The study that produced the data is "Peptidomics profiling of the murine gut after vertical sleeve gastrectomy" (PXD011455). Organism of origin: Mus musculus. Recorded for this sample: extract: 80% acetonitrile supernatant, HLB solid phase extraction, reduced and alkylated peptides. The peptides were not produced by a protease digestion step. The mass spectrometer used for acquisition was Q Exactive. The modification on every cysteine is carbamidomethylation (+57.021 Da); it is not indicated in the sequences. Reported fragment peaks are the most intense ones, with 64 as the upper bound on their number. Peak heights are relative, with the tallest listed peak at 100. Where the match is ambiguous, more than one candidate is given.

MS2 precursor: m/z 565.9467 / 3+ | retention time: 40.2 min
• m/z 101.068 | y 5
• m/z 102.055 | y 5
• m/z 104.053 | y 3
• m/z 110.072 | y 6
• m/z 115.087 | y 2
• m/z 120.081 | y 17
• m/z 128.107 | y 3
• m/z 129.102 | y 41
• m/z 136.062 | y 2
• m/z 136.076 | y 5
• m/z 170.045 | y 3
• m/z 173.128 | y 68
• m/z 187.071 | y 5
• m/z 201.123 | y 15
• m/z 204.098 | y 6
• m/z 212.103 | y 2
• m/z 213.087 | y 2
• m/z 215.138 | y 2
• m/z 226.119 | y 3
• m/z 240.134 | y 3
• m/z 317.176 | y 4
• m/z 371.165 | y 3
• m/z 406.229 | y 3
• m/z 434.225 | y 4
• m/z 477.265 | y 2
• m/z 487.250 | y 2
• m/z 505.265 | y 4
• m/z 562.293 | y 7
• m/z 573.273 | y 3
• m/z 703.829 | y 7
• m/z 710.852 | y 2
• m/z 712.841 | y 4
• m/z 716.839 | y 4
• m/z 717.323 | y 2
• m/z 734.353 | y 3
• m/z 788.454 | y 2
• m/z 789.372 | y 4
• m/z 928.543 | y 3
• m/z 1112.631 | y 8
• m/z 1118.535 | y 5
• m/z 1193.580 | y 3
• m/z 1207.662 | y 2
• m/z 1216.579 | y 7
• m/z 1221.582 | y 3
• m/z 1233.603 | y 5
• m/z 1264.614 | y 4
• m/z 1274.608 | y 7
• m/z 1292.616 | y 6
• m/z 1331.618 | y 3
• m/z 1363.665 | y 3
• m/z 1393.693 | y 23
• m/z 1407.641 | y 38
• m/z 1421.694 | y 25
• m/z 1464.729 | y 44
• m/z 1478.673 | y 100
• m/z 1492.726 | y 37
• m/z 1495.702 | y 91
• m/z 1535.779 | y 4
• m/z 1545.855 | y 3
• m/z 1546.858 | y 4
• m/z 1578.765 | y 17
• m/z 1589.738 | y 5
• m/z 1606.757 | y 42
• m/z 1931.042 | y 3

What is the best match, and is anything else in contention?
1. TVFDRDNNRVGFANA 99%

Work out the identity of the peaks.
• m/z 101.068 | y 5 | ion n/a
• m/z 102.055 | y 5 | ion n/a
• m/z 104.053 | y 3 | ion n/a
• m/z 110.072 | y 6 | ion n/a
• m/z 115.087 | y 2 | ion n/a
• m/z 120.081 | y 17 | ion imm. F
• m/z 128.107 | y 3 | ion n/a
• m/z 129.102 | y 41 | ion n/a
• m/z 136.062 | y 2 | ion n/a
• m/z 136.076 | y 5 | ion n/a
• m/z 170.045 | y 3 | ion n/a
• m/z 173.128 | y 68 | ion a2
• m/z 187.071 | y 5 | ion y2-NH3
• m/z 201.123 | y 15 | ion b2
• m/z 204.098 | y 6 | ion y2
• m/z 212.103 | y 2 | ion n/a
• m/z 213.087 | y 2 | ion n/a
• m/z 215.138 | y 2 | ion n/a
• m/z 226.119 | y 3 | ion n/a
• m/z 240.134 | y 3 | ion n/a
• m/z 317.176 | y 4 | ion n/a
• m/z 371.165 | y 3 | ion n/a
• m/z 406.229 | y 3 | ion n/a
• m/z 434.225 | y 4 | ion n/a
• m/z 477.265 | y 2 | ion n/a
• m/z 487.250 | y 2 | ion n/a
• m/z 505.265 | y 4 | ion n/a
• m/z 562.293 | y 7 | ion n/a
• m/z 573.273 | y 3 | ion n/a
• m/z 703.829 | y 7 | ion n/a
• m/z 710.852 | y 2 | ion n/a
• m/z 712.841 | y 4 | ion n/a
• m/z 716.839 | y 4 | ion n/a
• m/z 717.323 | y 2 | ion b6-NH3
• m/z 734.353 | y 3 | ion b6
• m/z 788.454 | y 2 | ion n/a
• m/z 789.372 | y 4 | ion y14-NH3(2+)
• m/z 928.543 | y 3 | ion n/a
• m/z 1112.631 | y 8 | ion n/a
• m/z 1118.535 | y 5 | ion b9
• m/z 1193.580 | y 3 | ion n/a
• m/z 1207.662 | y 2 | ion n/a
• m/z 1216.579 | y 7 | ion y11-NH3
• m/z 1221.582 | y 3 | ion n/a
• m/z 1233.603 | y 5 | ion y11
• m/z 1264.614 | y 4 | ion n/a
• m/z 1274.608 | y 7 | ion b11
• m/z 1292.616 | y 6 | ion n/a
• m/z 1331.618 | y 3 | ion y12-NH3
• m/z 1363.665 | y 3 | ion n/a
• m/z 1393.693 | y 23 | ion a12
• m/z 1407.641 | y 38 | ion n/a
• m/z 1421.694 | y 25 | ion b12
• m/z 1464.729 | y 44 | ion a13
• m/z 1478.673 | y 100 | ion y13-NH3
• m/z 1492.726 | y 37 | ion b13
• m/z 1495.702 | y 91 | ion y13
• m/z 1535.779 | y 4 | ion n/a
• m/z 1545.855 | y 3 | ion n/a
• m/z 1546.858 | y 4 | ion n/a
• m/z 1578.765 | y 17 | ion n/a
• m/z 1589.738 | y 5 | ion b14-NH3
• m/z 1606.757 | y 42 | ion b14
• m/z 1931.042 | y 3 | ion n/a

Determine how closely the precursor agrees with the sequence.
By calculation the m/z is 565.9448, which means an error of +3.4 ppm.